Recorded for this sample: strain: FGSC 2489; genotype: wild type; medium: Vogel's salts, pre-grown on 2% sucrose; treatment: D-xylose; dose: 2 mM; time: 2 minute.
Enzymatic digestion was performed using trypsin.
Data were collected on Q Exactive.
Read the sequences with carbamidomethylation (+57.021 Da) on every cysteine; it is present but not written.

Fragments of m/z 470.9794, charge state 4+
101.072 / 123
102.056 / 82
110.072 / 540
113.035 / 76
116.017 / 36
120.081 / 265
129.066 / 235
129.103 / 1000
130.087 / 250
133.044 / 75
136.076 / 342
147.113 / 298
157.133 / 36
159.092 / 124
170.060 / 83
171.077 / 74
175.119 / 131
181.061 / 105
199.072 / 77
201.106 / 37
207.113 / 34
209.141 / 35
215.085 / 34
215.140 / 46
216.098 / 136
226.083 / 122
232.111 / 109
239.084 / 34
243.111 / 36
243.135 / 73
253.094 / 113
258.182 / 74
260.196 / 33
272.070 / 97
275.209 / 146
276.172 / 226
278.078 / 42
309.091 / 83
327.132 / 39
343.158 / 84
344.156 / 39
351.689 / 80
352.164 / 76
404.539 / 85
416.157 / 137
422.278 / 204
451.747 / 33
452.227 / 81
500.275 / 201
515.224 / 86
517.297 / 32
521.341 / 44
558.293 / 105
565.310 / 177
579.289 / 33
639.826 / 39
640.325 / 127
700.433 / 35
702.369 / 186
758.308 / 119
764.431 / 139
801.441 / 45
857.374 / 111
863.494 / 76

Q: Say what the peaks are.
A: {"Q immonium": 101.072, "E immonium": 102.056, "H immonium": 110.072, "F immonium": 120.081, "y1-H2O": 129.103, "y1-NH3": 130.087, "C(cam) immonium": 133.044, "Y immonium": 136.076, "y1": 147.113, "b2-NH3": 199.072, "b2": 216.098, "y2-NH3": 258.182, "y2": 275.209, "b3-NH3": 327.132, "b3": 344.156, "internal DHV": 352.164, "internal YDH": 416.157, "y3": 422.278, "internal VYDH": 515.224, "y4": 521.341, "y9++": 558.293, "y10++": 639.826, "y6": 764.431, "y7": 863.494}

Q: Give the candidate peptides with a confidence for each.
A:
1. TNQCVYDHVNEVFKK - 99%

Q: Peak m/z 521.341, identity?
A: The ion observed at m/z 521.341 is y4. It represents the last 4 residues (VFKK), charge 1+.

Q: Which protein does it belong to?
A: Glutamate carboxypeptidase (NCU07153, Q1K5Y1), residues 409 to 423.

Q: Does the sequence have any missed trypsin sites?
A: 1, namely after K14.

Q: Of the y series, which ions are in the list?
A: y1, y2, y3, y4, y6, y7, y9 and y10.